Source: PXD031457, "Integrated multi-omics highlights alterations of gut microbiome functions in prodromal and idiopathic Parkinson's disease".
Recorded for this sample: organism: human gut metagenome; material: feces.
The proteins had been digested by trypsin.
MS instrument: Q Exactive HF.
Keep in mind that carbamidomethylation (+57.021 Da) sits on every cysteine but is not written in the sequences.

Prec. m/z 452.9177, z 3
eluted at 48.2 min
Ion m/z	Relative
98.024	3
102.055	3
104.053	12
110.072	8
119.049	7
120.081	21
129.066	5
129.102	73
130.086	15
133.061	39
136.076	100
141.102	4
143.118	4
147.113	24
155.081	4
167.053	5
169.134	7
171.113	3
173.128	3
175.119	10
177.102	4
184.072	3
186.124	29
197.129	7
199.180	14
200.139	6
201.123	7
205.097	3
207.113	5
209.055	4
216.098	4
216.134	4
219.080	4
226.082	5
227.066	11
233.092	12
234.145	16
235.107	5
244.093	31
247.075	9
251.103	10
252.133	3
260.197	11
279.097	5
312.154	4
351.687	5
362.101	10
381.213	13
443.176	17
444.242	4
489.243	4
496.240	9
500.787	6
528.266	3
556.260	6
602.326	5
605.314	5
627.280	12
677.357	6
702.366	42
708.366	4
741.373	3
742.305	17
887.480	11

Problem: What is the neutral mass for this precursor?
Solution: Evaluating 3 × (m/z − 1.00728) gives 1355.731 Da.

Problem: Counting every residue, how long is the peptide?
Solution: Number of residues: 12.

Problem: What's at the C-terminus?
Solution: Lysine, written K.

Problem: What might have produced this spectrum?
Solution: DQILGKPSEEIK, probability 99%

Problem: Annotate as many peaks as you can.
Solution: [(102.06, "imm(E)"), (129.10, "y1-H2O"), (130.09, "y1-NH3"), (147.11, "y1"), (216.10, "a2"), (226.08, "b2-H2O"), (227.07, "b2-NH3"), (244.09, "b2"), (260.20, "y2"), (351.69, "y6++"), (443.18, "int PSEE"), (444.24, "y8++"), (500.79, "y9++"), (556.26, "int PSEEI"), (605.31, "y5"), (702.37, "y6"), (887.48, "y8")]